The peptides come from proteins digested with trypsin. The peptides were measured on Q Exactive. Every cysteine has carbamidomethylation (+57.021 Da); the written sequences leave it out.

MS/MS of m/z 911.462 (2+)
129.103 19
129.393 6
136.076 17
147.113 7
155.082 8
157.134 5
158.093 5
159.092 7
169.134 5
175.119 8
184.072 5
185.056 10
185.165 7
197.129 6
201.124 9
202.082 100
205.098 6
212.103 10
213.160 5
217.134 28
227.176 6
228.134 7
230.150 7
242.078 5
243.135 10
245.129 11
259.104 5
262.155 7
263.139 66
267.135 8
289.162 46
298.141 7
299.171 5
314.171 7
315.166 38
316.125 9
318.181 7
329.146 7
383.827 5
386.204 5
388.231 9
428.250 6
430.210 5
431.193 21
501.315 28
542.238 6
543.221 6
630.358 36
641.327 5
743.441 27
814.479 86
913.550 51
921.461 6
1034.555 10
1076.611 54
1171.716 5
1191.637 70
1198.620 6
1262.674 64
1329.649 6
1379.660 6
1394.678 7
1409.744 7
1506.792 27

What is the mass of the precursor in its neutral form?
From (m/z − 1.00728) × 2 we get 1820.909 Da.

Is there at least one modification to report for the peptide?
None.

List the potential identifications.
NSGGPFADYVALELVGGR, almost certain

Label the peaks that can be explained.
136.076 = immonium Y | 155.082 = internal GP | 158.093 = y1-NH3 | 175.119 = y1 | 184.072 = b2-H2O | 185.056 = b2-NH3 | 185.165 = internal LV-CO | 202.082 = b2 | 212.103 = internal GGP | 213.160 = internal LV | 217.134 = internal PF-CO | 242.078 = b3-NH3 | 243.135 = internal LE | 245.129 = internal PF | 259.104 = b3 | 263.139 = internal YV | 289.162 = y3 | 314.171 = internal ALE | 316.125 = b4 | 388.231 = y4 | 431.193 = internal PFAD | 501.315 = y5 | 542.238 = b6-H2O | 543.221 = b6-NH3 | 630.358 = y6 | 743.441 = y7 | 814.479 = y8 | 913.550 = y9 | 1076.611 = y10 | 1191.637 = y11 | 1262.674 = y12 | 1409.744 = y13 | 1506.792 = y14

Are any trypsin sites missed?
No missed cleavages.

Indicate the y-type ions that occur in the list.
y1, y3, y4, y5, y6, y7, y8, y9, y10, y11, y12, y13 and y14.

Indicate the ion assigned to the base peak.
Ion: b2. m/z: 202.082. Corresponds to the first 2 residues (NS), charge 1+.

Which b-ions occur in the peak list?
b2, b3 and b4.